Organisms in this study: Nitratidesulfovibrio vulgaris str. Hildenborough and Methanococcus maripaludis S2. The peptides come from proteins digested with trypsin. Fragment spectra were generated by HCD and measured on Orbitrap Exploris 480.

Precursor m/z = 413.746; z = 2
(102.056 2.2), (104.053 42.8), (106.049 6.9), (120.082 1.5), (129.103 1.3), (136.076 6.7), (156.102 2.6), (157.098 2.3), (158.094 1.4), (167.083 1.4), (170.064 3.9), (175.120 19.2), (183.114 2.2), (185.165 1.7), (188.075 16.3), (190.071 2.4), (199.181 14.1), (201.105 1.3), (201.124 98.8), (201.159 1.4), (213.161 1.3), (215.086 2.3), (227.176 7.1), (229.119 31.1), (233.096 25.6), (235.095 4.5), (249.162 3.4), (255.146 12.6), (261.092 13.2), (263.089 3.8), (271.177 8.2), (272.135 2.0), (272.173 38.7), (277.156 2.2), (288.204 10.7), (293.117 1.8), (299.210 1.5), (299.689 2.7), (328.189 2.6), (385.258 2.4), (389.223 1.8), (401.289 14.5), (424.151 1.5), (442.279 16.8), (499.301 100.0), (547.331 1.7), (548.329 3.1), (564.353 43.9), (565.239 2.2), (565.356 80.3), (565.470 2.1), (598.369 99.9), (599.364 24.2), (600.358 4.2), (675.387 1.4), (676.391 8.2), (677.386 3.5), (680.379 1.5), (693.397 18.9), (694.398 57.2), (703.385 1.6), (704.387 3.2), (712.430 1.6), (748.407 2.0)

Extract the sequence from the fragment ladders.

The precursor appears at m/z 413.746 with charge 2+; its neutral mass is 825.477 Da.

y ladder as read from the C-terminus, with water plus a proton (19.018) as the base:
y1 175.120: +156.102 = R
y2 272.173: +97.053 = P
y3 385.258: +113.085 = L/I
y4 442.279: +57.021 = G
y5 499.301: +57.022 = G
y6 598.369: +99.068 = V
Interval from the last y ion to the full peptide (MH+): 228.12 = tentatively D + L/I, or E + V, order unknown

The b series is read from the N-terminus and starts from a proton (1.007):
b2 229.119: +228.112 = tentatively D + L/I, or E + V, or M + P, order unknown
b3 328.189: +99.070 = V

These singly charged ions give only part of the sequence: (228.112 Da)VGGLPR. L is written for L/I.

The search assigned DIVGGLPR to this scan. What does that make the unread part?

228.112 = DI (calculated 228.111)
Its calculated mass is 825.471 Da, and the precursor gives 825.477.

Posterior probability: 0.99
Fragment annotation:
- y5, 499.301
- y6, 598.369
- a2, 201.124
- y2, 272.173
- b2, 229.119
- y1, 175.120
- y4, 442.279
- y2-NH3, 255.146
- y6++, 299.689
- b3, 328.189
- y3, 385.258
- int. VG, 157.098
- int. IV-CO, 185.165
- y1-NH3, 158.094
- int. VG-CO, 129.103
- int. IV, 213.161